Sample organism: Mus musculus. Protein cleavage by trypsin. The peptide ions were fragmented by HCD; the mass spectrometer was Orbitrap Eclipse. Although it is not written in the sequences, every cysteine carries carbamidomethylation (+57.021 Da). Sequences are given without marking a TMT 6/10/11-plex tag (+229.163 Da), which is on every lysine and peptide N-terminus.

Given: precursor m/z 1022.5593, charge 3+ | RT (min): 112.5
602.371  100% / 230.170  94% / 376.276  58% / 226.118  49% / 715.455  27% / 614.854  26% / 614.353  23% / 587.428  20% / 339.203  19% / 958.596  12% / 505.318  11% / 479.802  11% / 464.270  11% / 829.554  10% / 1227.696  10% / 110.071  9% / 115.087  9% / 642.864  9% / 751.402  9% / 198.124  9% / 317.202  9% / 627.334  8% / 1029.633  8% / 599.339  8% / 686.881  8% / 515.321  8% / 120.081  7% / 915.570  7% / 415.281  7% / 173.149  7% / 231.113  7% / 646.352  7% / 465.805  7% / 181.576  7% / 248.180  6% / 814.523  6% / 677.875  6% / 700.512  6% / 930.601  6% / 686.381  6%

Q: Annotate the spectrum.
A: 376.276 -> y1 +K, 505.318 -> y2 +E, 602.371 -> y3 +P, 715.455 -> y4 +L, 814.523 -> y5 +V, 915.570 -> y6 +T, 587.428 -> b1 +K, 700.512 -> b2 +I, 829.554 -> b3 +E, 415.281 -> b3²⁺, 958.596 -> b4 +E, 479.802 -> b4²⁺, 1029.633 -> b5 +A, 515.321 -> b5²⁺, 646.352 -> b7²⁺ +M(ox)D, 1227.696 -> b7-CH4SO, 930.601 -> a4, 198.124 -> internal PQ-CO, 226.118 -> internal PQ, 339.203 -> internal PQL, 120.081 -> F immonium, 230.170 -> intact tag

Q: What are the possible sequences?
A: KIEEAM(ox)DGSETPQLFTVLPEK
ID confidence: secure, 99%
Not ruled out: none in contention

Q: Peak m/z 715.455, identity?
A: m/z 715.455 represents y4, namely the last 4 residues (LPEK), charge 1+.

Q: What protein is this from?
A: Splicing factor 3B subunit 2 (Sf3b2, Q3UJB0), residues 753 to 773.